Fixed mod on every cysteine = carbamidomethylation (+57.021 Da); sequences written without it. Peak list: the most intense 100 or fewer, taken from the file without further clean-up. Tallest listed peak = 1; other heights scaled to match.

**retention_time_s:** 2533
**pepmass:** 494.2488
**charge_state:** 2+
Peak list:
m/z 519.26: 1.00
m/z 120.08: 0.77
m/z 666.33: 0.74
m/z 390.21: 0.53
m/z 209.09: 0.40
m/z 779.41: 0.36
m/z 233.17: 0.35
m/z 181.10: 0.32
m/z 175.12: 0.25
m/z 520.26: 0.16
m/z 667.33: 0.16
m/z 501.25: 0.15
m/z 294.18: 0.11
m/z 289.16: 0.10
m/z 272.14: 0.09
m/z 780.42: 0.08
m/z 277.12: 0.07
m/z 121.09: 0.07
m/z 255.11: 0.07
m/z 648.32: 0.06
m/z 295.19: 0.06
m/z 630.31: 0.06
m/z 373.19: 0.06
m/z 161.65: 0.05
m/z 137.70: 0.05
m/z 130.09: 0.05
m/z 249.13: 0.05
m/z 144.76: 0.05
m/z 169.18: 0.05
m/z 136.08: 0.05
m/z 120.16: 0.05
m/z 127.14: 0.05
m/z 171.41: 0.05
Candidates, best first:
1. [-17.0265]-QPLFETNR (confidence 0.99)
Chemical formula: C44H66N12O14
Explained intensity: 84%
Bonds covered: 6 of 7
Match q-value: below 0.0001
Observed mass: 986.483 Da
Residues whose order the peaks leave open: Q1-P2
Fragment matches:
y1 175.12
y2 289.16
y3 390.21
y4 519.26
y5 666.33
y6 779.41
b2 209.09
y2-NH3 272.14
y3-NH3 373.19
y4-H2O 501.25
y5-H2O 648.32
a2 181.10
a3 294.18
int FE-CO 249.13
int FE 277.12
immonium F 120.08
immonium F 13C 121.09
y4 13C 520.26
y5 13C 667.33

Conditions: Digestion of the proteins employed trypsin. Fragmentation: HCD; instrument: Orbitrap Exploris 480.